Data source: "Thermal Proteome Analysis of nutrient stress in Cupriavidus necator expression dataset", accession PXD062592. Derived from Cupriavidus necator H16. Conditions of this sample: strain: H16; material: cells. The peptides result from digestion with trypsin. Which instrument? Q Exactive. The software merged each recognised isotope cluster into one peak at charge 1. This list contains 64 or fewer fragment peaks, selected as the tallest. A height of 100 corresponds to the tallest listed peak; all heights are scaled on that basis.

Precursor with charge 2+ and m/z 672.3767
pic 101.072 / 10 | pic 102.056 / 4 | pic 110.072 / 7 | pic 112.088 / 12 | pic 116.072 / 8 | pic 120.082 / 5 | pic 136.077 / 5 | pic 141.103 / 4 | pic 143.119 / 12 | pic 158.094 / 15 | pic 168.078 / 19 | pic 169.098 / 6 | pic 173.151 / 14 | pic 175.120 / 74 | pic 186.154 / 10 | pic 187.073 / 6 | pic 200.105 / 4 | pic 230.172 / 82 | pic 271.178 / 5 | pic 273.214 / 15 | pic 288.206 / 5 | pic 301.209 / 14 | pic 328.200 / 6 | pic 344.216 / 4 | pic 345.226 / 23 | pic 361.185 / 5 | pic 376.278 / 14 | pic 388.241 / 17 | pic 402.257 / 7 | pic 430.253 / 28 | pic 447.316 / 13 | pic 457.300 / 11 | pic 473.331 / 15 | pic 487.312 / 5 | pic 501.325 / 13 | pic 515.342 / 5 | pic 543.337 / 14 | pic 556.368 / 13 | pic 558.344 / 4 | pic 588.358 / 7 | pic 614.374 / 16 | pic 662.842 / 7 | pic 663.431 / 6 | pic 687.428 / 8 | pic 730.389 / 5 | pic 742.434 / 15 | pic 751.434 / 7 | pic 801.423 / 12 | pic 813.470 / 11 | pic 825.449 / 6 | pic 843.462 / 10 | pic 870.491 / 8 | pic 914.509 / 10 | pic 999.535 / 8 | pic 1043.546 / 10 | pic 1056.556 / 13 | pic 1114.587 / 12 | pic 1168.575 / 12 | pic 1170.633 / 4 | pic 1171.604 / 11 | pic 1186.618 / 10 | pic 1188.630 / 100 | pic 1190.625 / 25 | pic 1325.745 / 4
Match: (+229.16)-AEIAQAGQ(+0.98)GIR, very strong, 99%
PTMs: a TMT 6/10/11-plex tag on the N-terminus and deamidation on Q8 | Chemical formula: C54[13C]4H99N16[15N]O19 | Calculated monoisotopic mass: 1342.7408 Da | Error: -1.4 ppm | Backbone bonds with an ion: 10 of 10 | Taxon: Cupriavidus necator | Stretches of unproven order: none
Ions assigned: 101.07: imm Q, 102.06: imm E, 112.09: imm R-NH3, 158.09: y1-NH3, 175.12: y1, 230.17: cleaved tag, 271.18: y2-NH3, 273.21: a1, 288.21: y2, 301.21: b1, 328.20: y3-NH3, 345.23: y3, 402.26: a2, 430.25: b2, 515.34: a3, 543.34: b3, 614.37: b4, 730.39: y7, 742.43: b5, 801.42: y8, 813.47: b6, 870.49: b7, 914.51: y9, 999.54: b8, 1043.55: y10, 1056.56: b9